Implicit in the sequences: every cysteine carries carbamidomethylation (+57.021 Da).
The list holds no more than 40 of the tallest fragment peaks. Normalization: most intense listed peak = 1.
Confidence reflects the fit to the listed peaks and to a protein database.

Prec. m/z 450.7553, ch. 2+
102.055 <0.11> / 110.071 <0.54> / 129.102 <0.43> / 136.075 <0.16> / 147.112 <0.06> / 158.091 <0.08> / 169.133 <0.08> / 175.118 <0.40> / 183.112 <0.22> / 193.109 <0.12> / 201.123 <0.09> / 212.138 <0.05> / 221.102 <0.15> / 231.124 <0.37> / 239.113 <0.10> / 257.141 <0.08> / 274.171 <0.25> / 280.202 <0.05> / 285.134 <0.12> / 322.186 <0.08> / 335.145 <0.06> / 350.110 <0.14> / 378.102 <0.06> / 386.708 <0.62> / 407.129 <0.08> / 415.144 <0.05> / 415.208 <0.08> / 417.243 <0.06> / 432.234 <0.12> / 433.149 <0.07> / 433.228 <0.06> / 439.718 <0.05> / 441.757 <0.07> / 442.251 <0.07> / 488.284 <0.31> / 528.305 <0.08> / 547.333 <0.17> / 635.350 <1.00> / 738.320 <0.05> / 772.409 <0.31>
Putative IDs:
1. KHFALER | firm
Modified residues: none | Chemical formula: C41H65N13O10 | Precursor error: -1.9 ppm | Matched intensity: 51% | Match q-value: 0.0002 | Observed mass: 899.496 Da
Fragment ions:
  635.350 y5
  386.708 y6 2+
  110.071 immonium H
  175.118 y1
  488.284 y4
  772.409 y6
  285.134 internal-HF
  102.055 immonium E
  158.091 y1-NH3
  257.141 internal-HF-CO
  417.243 y3

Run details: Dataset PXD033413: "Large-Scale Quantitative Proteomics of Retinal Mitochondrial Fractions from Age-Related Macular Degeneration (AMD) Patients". Organism of origin: Homo sapiens. Digestion protease: trypsin. Measured on Orbitrap Fusion Lumos.